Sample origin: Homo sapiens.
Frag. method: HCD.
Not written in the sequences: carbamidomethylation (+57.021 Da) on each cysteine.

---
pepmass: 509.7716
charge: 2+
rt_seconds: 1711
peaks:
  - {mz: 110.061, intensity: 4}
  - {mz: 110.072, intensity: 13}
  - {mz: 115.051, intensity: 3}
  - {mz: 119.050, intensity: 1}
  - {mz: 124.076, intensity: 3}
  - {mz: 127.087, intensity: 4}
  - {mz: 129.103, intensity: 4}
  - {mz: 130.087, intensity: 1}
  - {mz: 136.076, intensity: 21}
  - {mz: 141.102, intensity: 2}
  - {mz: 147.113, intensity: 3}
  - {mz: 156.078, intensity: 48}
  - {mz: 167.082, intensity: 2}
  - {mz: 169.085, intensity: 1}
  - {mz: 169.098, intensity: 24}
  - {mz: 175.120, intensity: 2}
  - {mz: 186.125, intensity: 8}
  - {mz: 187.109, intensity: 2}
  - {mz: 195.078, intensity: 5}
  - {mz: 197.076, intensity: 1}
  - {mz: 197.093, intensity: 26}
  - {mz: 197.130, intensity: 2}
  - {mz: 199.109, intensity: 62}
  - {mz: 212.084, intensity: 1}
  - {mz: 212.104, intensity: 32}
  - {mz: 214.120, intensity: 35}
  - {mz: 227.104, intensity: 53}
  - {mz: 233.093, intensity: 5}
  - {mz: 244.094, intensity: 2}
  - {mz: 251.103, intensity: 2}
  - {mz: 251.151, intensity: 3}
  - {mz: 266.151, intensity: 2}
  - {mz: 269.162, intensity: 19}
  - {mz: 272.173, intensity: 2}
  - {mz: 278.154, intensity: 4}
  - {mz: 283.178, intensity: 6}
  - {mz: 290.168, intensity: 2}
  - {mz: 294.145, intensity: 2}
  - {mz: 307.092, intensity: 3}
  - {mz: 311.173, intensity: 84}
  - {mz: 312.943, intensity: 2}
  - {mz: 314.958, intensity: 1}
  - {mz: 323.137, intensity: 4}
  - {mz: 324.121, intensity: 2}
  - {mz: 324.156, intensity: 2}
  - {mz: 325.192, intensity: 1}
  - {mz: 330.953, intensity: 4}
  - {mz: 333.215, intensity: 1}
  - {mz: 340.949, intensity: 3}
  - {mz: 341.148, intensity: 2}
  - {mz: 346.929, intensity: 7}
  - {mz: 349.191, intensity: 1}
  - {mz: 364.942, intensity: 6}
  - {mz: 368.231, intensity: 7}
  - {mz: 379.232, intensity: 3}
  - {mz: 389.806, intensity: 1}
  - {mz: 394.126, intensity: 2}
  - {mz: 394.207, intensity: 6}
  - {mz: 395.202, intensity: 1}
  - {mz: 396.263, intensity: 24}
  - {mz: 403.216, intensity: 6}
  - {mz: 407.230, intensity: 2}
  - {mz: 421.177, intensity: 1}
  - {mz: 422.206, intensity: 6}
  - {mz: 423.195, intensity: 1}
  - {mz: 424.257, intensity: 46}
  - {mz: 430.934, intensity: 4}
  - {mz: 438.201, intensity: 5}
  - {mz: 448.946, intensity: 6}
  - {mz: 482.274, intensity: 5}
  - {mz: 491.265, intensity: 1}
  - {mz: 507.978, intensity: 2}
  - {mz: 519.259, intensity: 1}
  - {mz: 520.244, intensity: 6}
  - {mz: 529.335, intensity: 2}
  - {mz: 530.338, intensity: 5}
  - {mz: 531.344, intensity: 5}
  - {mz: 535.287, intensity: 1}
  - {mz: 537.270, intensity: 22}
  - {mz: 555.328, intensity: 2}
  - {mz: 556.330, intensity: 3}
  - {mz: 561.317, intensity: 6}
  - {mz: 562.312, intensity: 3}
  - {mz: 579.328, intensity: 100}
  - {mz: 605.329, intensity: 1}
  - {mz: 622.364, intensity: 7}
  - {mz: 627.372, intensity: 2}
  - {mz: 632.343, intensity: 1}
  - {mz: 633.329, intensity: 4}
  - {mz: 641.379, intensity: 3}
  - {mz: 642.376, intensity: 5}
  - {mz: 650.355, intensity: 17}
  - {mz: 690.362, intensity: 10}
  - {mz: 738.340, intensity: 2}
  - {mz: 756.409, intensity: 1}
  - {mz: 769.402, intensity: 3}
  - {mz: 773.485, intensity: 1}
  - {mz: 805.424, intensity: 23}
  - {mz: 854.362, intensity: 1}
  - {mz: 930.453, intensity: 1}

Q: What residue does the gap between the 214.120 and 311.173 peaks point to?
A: The gap comes to 97.053. The residue that fits is proline (P), residue mass 97.053.

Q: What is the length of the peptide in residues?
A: The peptide is 9 residues long.

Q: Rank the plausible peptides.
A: VNPEPNVIH
Probability: 0.99
Other contenders: nothing close

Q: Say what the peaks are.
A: {"110.072": "immonium H", "156.078": "y1", "186.125": "a2", "197.093": "b2-NH3", "199.109": "internal PE-CO", "212.104": "internal NP", "214.120": "b2", "227.104": "internal PE", "251.151": "y2-H2O", "269.162": "y2", "283.178": "a3", "290.168": "y5++", "294.145": "b3-NH3", "311.173": "b3", "323.137": "internal NPE-H2O", "324.156": "internal PEP", "341.148": "internal NPE", "368.231": "y3", "394.207": "y7-H2O++", "403.216": "y7++", "422.206": "b4-H2O", "424.257": "internal PNVI", "438.201": "internal NPEP", "482.274": "y4", "519.259": "b5-H2O", "520.244": "b5-NH3", "537.270": "b5", "579.328": "y5", "650.355": "internal PEPNVI", "690.362": "y6-H2O", "805.424": "y7"}

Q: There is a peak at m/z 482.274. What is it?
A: m/z 482.274 is labelled y4, which refers to the last 4 residues (NVIH), charge 1+.

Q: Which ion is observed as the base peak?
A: Identity of m/z 579.328: y5 - the last 5 residues (PNVIH), charge 1+.

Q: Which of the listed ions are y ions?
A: y1, y2, y3, y4, y5 and y7.

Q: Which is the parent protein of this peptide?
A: NMDA receptor synaptonuclear signaling and neuronal migration factor (NSMF, Q6X4W1), residues 451 to 459.